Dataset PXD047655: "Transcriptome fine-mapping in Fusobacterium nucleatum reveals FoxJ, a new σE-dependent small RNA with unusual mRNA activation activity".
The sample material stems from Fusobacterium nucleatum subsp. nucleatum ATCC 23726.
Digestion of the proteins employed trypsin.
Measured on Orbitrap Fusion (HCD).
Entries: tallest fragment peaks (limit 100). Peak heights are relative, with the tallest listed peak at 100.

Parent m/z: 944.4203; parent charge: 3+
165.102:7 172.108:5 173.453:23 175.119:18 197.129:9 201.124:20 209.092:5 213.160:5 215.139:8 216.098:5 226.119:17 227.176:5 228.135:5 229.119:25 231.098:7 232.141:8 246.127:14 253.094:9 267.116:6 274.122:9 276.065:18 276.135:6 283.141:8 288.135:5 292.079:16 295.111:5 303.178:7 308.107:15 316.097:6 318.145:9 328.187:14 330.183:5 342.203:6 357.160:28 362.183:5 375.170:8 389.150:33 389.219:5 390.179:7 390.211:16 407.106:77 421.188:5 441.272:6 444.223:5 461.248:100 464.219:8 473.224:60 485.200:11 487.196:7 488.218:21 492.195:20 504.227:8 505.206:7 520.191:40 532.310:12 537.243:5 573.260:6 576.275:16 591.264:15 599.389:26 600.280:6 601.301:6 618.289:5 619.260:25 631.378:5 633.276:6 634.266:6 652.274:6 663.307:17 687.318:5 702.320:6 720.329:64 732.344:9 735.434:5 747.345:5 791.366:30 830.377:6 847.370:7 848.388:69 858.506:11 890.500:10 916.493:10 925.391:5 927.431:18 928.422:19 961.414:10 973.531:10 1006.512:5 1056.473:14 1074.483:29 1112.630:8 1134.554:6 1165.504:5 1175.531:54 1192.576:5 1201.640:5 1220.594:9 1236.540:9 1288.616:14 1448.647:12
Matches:
- MC(+57.02)DLVLDGGFGAFC(+57.02)LTEPGAGSDASAGR (99%)
Modified residues: carbamidomethylation on C2 and carbamidomethylation on C14; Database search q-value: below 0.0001; From protein: Acyl-CoA dehydrogenase, C-terminal domain protein (acdA, D5REL3); Residues: 109-136; Taxon: Fusobacterium nucleatum
Fragment matches:
- y1, 175.119
- internal LT-H2O, 197.129
- internal DL-CO, 201.124
- internal LV, 213.160
- internal LT, 215.139
- internal AGS, 216.098
- internal PGA, 226.119
- internal DL, 229.119
- internal TE, 231.098
- y2, 232.141
- internal C(+57.02)L-CO, 246.127
- internal C(+57.02)L, 274.122
- internal C(+57.02)D, 276.065
- internal FGA, 276.135
- internal PGAG, 283.141
- b2, 292.079
- y3, 303.178
- internal FC(+57.02), 308.107
- internal DLV, 328.187
- internal C(+57.02)LT-H2O, 357.160
- internal C(+57.02)LT, 375.170
- internal C(+57.02)DL, 389.150
- y4, 390.211
- b3, 407.106
- internal DLVL, 441.272
- y5-NH3, 444.223
- y5, 461.248
- y11-H2O^2, 464.219
- y11^2, 473.224
- internal PGAGSD, 485.200
- internal C(+57.02)DLV, 488.218
- a4, 492.195
- b4, 520.191
- y6, 576.275
- a5, 591.264
- b5, 619.260
- y7, 663.307
- y8-H2O, 702.320
- y8, 720.329
- b6, 732.344
- y9, 791.366
- y10-H2O, 830.377
- b7, 847.370
- y10, 848.388
- y11-H2O, 927.431
- y11-NH3, 928.422
- b9, 961.414
- y12-H2O, 1056.473
- y12, 1074.483
- b11, 1165.504
- y13, 1175.531
- b12, 1236.540
- y14, 1288.616
- y15, 1448.647